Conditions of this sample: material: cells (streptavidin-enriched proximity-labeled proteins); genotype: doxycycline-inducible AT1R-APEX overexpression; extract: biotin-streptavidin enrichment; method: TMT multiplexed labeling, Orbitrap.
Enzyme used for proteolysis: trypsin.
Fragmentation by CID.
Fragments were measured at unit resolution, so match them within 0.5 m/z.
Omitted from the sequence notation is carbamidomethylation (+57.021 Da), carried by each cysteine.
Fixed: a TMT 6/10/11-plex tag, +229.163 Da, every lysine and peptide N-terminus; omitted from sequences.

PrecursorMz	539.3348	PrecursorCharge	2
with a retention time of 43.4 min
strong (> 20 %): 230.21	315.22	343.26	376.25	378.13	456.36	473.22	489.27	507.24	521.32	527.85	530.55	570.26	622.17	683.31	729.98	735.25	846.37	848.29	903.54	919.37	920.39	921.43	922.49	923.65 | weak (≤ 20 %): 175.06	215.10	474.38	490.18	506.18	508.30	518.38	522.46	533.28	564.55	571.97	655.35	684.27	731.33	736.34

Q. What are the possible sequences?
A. {"LLNIYGR": "confident"}

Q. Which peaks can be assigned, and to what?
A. y_1 = 175.06, y_5 = 622.17, y_6 = 735.25, b_1 = 343.26, b_2 = 456.36, b_3 = 570.26, b_4 = 683.31, b_5 = 846.37, b_6 = 903.54, y_3-NH3 = 378.13, a_1 = 315.22, a_4 = 655.35, precursor-H2O(2+) = 530.55, b_4 iso1 = 684.27, y_6 iso1 = 736.34